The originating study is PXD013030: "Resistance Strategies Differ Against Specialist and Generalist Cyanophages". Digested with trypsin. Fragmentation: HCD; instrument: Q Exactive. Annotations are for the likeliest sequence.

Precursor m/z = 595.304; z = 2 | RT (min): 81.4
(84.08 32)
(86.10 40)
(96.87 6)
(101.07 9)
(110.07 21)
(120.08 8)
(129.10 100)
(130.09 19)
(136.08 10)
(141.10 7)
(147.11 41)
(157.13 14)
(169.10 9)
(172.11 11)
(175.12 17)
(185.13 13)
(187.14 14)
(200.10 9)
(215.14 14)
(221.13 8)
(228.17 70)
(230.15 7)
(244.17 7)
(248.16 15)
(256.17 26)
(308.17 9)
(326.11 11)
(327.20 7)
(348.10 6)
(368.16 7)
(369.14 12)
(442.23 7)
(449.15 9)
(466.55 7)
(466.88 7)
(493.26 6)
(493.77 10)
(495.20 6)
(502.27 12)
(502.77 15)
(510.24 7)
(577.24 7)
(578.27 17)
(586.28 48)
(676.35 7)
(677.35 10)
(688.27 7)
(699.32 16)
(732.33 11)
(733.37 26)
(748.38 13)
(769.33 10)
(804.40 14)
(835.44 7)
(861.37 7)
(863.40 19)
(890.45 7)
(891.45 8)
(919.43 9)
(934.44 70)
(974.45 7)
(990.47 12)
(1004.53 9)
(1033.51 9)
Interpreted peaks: 129.10: a(1), 175.12: y(1), 228.17: a(2), 256.17: b(2), 327.20: b(3), 442.23: b(4), 578.27: y(5), 677.35: y(6), 748.38: y(7), 863.40: y(8), 934.44: y(9), 1033.51: y(10)
Match: [Carbamidomethyl]-VVADAVTAAC[Carbamidomethyl]R, probability 80%; alternatively other, probability 20%
Observed mass: 1188.593 Da